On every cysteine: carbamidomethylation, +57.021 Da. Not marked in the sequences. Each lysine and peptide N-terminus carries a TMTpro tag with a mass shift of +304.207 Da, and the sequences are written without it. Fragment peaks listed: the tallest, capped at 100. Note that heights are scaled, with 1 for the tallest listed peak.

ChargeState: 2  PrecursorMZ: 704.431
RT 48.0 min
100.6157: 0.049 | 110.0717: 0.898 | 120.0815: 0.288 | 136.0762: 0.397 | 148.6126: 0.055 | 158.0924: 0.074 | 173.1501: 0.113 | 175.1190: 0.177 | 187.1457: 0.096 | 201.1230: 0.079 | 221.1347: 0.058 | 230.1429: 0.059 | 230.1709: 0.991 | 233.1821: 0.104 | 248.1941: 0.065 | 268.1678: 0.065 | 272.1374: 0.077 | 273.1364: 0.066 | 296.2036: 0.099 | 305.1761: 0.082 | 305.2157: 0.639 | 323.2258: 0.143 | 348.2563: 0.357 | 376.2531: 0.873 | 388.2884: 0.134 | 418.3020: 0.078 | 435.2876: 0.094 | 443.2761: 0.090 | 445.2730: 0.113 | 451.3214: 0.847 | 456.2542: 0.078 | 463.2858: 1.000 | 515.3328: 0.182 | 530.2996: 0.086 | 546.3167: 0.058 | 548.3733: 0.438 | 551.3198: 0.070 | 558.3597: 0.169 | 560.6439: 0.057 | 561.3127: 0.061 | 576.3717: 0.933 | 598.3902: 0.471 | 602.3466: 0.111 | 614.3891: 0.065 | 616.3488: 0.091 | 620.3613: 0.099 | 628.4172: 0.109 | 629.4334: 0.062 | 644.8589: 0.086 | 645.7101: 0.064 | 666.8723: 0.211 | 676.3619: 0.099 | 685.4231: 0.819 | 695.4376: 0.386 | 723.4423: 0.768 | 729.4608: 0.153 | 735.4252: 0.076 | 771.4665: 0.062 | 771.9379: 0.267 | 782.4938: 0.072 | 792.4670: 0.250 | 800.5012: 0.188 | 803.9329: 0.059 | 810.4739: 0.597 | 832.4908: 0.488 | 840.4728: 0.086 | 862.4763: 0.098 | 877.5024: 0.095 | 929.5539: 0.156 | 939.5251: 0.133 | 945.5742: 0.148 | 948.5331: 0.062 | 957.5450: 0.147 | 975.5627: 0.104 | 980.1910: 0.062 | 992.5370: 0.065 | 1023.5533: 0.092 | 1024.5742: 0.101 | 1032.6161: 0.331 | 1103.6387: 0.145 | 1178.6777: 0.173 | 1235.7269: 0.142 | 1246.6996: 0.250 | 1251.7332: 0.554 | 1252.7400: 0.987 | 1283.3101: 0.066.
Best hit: ASLFSFK - firm
Modified residues: only the fixed ones; Calculated monoisotopic mass: 1406.8419 Da; Matched intensity: 50%; Bond coverage: 6 of 6; Source protein: Sodium channel protein type 2 subunit alpha (Scn2a, B1AWN6); Location: 575-581; Observed mass: 1406.847 Da; Order taken from the database: none
Annotated peaks: y1 = 451.3214; y2 = 598.3902; y3 = 685.4231; y4 = 832.4908; y5 = 945.5742; y6 = 1032.6161; b1 = 376.2531; b2 = 463.2858; b3 = 576.3717; b4 = 723.4423; b5 = 810.4739; b6 = 957.5450; b2-H2O = 445.2730; b3-H2O = 558.3597; b5-H2O = 792.4670; b6-H2O = 939.5251; a1 = 348.2563; a2 = 435.2876; a3 = 548.3733; int SL = 201.1230; imm(F) = 120.0815; tag ion = 305.2157

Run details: The analysed material came from Mus musculus. Sample details: material: medial prefrontal cortex. Cleavage enzyme: trypsin. Instrument for these spectra: Orbitrap Fusion Lumos.